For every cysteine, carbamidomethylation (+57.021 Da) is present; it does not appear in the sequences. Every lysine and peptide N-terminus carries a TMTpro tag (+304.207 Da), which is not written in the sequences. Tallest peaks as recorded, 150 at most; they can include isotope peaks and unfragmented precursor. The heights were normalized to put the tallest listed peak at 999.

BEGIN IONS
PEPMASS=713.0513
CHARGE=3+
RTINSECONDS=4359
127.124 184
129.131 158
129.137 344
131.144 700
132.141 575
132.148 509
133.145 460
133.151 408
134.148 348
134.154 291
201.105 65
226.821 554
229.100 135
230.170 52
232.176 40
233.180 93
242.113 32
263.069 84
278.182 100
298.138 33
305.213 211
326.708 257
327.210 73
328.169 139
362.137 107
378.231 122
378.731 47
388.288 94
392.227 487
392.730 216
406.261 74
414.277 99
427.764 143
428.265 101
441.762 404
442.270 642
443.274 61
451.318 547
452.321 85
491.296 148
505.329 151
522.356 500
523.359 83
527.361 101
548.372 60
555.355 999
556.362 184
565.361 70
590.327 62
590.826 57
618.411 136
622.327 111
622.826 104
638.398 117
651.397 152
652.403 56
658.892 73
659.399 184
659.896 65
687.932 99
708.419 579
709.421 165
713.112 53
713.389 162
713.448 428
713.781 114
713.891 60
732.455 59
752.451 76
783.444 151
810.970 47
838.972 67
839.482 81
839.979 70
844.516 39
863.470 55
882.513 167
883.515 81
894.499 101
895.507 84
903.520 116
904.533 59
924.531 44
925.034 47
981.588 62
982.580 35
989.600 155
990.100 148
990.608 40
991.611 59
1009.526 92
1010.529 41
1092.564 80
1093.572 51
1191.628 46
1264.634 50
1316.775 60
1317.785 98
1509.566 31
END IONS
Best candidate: HIPMVVM[+15.9949]DWGEAK
Match confidence: 0.99
Next best: none
PTMs: oxidation on M7
Monoisotopic mass: 2136.1357 Da
Intensity explained: 72%
Observed mass: 2136.132 Da
Assignments: 555.355 = b2; 131.144 = tag reporter; 442.270 = b1; 708.419 = y4; 132.141 = tag reporter; 451.318 = y1; 132.148 = tag reporter; 522.356 = y2; 392.227 = b4²⁺; 133.145 = tag reporter; 133.151 = tag reporter; 441.762 = b5²⁺; 134.148 = tag reporter; 129.137 = tag reporter; 134.154 = tag reporter; 326.708 = b3²⁺; 392.730 = b4²⁺ 13C; 305.213 = intact tag; 556.362 = b2 13C; 127.124 = tag reporter; 882.513 = b5; 709.421 = y4 13C; 129.131 = tag reporter; 651.397 = y3; 505.329 = y2-NH3; 783.444 = b4; 491.296 = b6²⁺; 328.169 = int PMV; 229.100 = int PM; 622.327 = b8²⁺; 362.137 = int VM[+15.9949]D; 622.826 = b8²⁺ 13C; 894.499 = y5; 527.361 = a2; 278.182 = b2²⁺; 414.277 = a1; 1009.526 = y6; 452.321 = y1 13C; 895.507 = y5 13C; 263.069 = int M[+15.9949]D; 523.359 = y2 13C; 883.515 = b5 13C; 1092.564 = y7-CH4SO; 327.210 = b3²⁺ 13C; 201.105 = int PM-CO; 981.588 = b6; 443.274 = b1 13C; 652.403 = y3 13C; 1093.572 = y7-CH4SO 13C; 1191.628 = y8-CH4SO; 1010.529 = y6 13C

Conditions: Cleavage enzyme: trypsin. The instrument used was Orbitrap Fusion Lumos.